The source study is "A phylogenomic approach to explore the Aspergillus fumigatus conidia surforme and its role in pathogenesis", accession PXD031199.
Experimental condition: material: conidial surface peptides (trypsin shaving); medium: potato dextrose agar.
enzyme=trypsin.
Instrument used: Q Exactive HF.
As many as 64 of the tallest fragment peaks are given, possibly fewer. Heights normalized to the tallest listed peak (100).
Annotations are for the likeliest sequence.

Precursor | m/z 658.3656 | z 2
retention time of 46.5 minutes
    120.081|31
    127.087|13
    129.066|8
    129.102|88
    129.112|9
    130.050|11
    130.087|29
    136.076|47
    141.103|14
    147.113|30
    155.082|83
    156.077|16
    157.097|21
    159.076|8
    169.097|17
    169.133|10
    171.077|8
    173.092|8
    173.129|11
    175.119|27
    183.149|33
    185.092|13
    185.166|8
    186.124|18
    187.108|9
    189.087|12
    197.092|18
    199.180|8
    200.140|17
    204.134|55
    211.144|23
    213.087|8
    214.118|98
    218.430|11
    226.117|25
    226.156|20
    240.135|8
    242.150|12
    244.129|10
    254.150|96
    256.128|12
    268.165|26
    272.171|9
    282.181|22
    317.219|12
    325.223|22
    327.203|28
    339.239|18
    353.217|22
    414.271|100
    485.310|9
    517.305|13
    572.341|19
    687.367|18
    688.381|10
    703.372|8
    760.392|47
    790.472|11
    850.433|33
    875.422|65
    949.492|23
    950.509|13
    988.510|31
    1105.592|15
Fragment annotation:
147.113,y1 +K
204.134,y2 +G
317.219,y3 +I
414.271,y4 +P
485.310,y5 +A
572.341,y6 +S
687.367,y7 +D
850.433,y8 +Y
949.492,y9 +V
1105.592,y11 +GV
211.144,b2 +IP
268.165,b3 +G
129.102,y1-18
130.087,y1-17
186.124,y2-18
187.108,y2-17
183.149,a2
254.150,int. PGV
256.128,int. SAP
282.181,int. API
353.217,int. PGVV
136.076,imm. Y
Putative IDs:
- IPGVVYDSAPIGK, probability 99%
Mods: none
Calculated mass: 1314.7184 Da
Backbone bonds with an ion: 11 of 12
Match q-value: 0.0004
Measured neutral mass: 1314.717 Da
Specificity: one end was not made by the enzyme